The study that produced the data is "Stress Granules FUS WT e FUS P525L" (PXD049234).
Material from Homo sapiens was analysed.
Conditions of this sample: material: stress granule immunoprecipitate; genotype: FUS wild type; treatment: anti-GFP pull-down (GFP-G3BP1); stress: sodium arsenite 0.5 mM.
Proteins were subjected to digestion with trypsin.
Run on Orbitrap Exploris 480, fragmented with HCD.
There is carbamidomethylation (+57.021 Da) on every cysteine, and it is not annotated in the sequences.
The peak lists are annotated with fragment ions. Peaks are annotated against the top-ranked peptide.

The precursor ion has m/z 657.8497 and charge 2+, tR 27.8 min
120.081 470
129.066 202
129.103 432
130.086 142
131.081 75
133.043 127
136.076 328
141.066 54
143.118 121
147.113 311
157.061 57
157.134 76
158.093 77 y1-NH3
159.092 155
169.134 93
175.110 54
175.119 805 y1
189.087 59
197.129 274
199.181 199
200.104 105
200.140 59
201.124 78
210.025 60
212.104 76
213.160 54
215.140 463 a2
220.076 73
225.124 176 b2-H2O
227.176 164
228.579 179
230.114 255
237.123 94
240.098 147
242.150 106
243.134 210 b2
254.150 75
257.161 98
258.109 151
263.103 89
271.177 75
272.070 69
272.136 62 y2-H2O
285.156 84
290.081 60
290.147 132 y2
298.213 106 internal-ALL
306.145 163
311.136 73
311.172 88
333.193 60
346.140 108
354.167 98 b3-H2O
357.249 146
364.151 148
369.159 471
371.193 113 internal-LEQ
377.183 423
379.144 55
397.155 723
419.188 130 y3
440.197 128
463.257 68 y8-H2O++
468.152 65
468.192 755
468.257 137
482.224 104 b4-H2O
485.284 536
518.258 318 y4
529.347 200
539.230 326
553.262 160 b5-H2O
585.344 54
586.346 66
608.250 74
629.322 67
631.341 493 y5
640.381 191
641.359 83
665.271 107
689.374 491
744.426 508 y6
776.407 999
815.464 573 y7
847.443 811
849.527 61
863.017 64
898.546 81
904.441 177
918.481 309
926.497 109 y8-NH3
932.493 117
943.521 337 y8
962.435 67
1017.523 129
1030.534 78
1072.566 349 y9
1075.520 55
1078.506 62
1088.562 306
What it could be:
* ELEQALLVEDR: 0.99
Molecular formula: C56H95N15O21; Intensity explained: 27%; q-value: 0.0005; Neutral mass: 1313.685 Da; Residues whose order the peaks leave open: E1-L2